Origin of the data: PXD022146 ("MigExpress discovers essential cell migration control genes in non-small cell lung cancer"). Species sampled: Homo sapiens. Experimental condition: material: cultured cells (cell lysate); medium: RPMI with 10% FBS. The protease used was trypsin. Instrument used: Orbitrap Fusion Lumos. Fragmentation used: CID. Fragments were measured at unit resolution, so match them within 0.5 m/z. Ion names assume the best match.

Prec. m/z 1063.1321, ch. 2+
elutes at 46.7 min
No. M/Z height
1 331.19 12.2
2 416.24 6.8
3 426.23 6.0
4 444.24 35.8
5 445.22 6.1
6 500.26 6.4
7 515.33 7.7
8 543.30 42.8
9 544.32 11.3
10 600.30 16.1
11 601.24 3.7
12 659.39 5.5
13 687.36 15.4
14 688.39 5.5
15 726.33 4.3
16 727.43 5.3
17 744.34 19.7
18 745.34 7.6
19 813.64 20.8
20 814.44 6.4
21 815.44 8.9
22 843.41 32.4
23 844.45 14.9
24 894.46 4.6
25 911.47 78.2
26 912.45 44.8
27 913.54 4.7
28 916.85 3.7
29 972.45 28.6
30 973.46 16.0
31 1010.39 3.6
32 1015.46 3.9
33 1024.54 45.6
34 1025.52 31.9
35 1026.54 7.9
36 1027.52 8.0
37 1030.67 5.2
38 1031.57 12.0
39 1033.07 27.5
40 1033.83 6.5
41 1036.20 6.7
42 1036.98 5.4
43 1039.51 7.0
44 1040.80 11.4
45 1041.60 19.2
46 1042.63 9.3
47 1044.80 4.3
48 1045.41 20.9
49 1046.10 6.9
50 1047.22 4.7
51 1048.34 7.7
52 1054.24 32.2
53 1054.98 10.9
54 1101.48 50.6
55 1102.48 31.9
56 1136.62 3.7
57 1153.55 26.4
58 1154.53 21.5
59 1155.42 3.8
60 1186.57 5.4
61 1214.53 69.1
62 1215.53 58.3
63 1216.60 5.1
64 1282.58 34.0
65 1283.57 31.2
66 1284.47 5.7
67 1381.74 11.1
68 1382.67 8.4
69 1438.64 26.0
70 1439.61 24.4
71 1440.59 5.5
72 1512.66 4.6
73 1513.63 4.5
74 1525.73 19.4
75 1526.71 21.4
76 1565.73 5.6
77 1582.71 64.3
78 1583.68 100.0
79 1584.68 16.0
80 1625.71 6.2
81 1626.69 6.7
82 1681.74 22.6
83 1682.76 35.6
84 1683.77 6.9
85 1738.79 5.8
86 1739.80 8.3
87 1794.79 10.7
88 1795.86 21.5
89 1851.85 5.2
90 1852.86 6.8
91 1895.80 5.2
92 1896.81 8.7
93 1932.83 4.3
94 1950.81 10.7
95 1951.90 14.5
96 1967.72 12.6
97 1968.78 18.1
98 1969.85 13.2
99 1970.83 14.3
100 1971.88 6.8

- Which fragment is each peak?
  500.26 (y4), 727.43 (y6), 814.44 (y7), 911.47 (y8), 1024.54 (y9), 1153.55 (y10), 1282.58 (y11), 1381.74 (y12), 1438.64 (y13), 1525.73 (y14), 1582.71 (y15), 1681.74 (y16), 1794.79 (y17), 331.19 (b1), 444.24 (b2), 543.30 (b3), 600.30 (b4), 687.36 (b5), 744.34 (b6), 843.41 (b7), 972.45 (b8), 1101.48 (b9), 1214.53 (b10), 1512.66 (b13), 1625.71 (b14), 1738.79 (b15), 1851.85 (b16), 894.46 (y8-NH3), 1136.62 (y10-NH3), 1565.73 (y15-NH3), 426.23 (b2-H2O), 726.33 (b6-H2O), 416.24 (a2), 515.33 (a3), 659.39 (a5), 815.44 (a7), 1186.57 (a10), 1054.24 (parent-H2O 2+), 1054.98 (parent-NH3 2+), 445.22 (b2 13C), 544.32 (b3 13C), 601.24 (b4 13C), 688.39 (b5 13C), 745.34 (b6 13C), 844.45 (b7 13C), 912.45 (y8 13C), 973.46 (b8 13C), 1025.52 (y9 13C), 1102.48 (b9 13C), 1154.53 (y10 13C), 1215.53 (b10 13C), 1283.57 (y11 13C), 1382.67 (y12 13C), 1439.61 (y13 13C), 1513.63 (b13 13C), 1526.71 (y14 13C), 1626.69 (b14 13C), 1852.86 (b16 13C)

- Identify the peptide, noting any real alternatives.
  * [TMT6plex]-TLVGSGVEELPSNILLVR	secure, 99%